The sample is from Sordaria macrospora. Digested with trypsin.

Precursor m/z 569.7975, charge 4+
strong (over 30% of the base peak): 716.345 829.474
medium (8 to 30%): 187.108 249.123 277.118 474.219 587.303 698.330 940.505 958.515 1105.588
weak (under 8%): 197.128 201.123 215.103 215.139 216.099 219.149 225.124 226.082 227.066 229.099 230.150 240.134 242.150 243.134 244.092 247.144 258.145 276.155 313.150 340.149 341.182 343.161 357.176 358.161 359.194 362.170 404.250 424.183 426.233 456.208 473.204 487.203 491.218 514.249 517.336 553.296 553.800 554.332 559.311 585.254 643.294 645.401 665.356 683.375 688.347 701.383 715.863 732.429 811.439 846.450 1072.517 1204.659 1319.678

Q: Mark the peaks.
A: int DV-CO (187.108) | int DV (215.103) | int IE-CO (215.139) | int SQ (216.099) | int VF-CO (219.149) | int IE-H2O (225.124) | b4-NH3²⁺ (229.099) | b2 (230.150) | int LQ (242.150) | int IE (243.134) | int QD (244.092) | int VF (247.144) | int FE-CO (249.123) | y2-H2O (258.145) | y2 (276.155) | int FE (277.118) | int PSQ (313.150) | int EDI-H2O (340.149) | b3-H2O (341.182) | int QDV (343.161) | int LQD (357.176) | int EDI (358.161) | b3 (359.194) | int DVF (362.170) | y3 (404.250) | int PSQL (426.233) | b4-H2O (456.208) | b4 (474.219) | int EDIE (487.203) | y4 (517.336) | y9²⁺ (553.296) | int PSQLK (554.332) | a5 (559.311) | b5 (587.303) | y5 (645.401) | int PSQLKE (683.375) | a6 (688.347) | b6-H2O (698.330) | y12-NH3²⁺ (715.863) | b6 (716.345) | y6 (732.429) | y7 (829.474) | y8-H2O (940.505) | y8 (958.515) | b9 (1072.517) | y9 (1105.588) | y10 (1204.659) | y11 (1319.678)

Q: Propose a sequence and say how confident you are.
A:
1) TKEDIELQDVFEPSQLKEK, secure

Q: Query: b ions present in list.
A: b2, b3, b4, b5, b6 and b9.

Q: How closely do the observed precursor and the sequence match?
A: By calculation the m/z is 569.7969, which means an error of +1.1 ppm.